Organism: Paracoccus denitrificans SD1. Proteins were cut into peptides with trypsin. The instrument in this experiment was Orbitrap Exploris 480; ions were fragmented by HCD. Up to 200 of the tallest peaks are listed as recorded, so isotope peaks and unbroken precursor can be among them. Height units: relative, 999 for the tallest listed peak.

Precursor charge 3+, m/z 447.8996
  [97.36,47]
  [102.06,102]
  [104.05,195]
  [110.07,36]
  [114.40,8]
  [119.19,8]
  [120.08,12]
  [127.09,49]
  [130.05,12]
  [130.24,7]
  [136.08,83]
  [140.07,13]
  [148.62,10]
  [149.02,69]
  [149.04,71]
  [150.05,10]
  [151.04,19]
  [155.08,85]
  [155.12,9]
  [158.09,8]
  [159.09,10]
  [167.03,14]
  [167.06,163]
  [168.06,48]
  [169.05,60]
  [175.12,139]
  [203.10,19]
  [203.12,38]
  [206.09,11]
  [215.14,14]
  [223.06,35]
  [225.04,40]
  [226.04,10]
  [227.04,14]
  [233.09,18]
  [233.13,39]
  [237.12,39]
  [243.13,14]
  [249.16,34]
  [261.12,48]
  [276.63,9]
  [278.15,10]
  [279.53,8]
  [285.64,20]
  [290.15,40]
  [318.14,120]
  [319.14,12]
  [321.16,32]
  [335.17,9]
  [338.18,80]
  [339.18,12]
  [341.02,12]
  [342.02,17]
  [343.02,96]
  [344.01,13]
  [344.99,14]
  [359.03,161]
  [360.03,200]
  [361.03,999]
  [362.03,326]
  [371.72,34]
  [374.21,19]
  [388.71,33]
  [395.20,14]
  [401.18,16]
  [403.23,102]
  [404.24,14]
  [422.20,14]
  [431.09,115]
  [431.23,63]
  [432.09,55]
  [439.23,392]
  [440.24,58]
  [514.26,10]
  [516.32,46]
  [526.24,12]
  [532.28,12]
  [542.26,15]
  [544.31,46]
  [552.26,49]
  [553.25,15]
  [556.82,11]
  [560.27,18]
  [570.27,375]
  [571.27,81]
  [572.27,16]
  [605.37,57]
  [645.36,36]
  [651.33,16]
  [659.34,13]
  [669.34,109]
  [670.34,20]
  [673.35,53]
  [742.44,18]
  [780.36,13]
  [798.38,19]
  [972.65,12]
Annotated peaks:
y1 +R 175.12
y2 +Y 338.18
y3 +T 439.23
y4 +M 570.27
y4++ 285.64
y5 +V 669.34
y6 +E 798.38
b2 +GP 155.08
b3 +Y 318.14
b4 +I 431.23
b5 +L 544.31
b6 +E 673.35
y1-NH3 158.09
y2-NH3 321.16
y3-NH3 422.20
y4-H2O 552.26
y4-H2O++ 276.63
y5-H2O 651.33
a2 127.09
a3 290.15
a4 403.23
a5 516.32
a6 645.36
internal PYI 374.21
immonium E 102.06
immonium M 104.05
immonium Y 136.08
b3 iso1 319.14
y2 iso1 339.18
a4 iso1 404.24
y3 iso1 440.24
y4 iso1 571.27
y4 iso2 572.27
y5 iso1 670.34
Hits:
* GPYILEVMTYR - 0.99
PTMs: none; Chemical formula: C62H96N14O17S; Calculated mass: 1340.6799 Da; Source protein: Pyruvate dehydrogenase E1 component subunit alpha (pdhA, A1B8W4); Location: 240-250; Order not shown by the fragments: G1-P2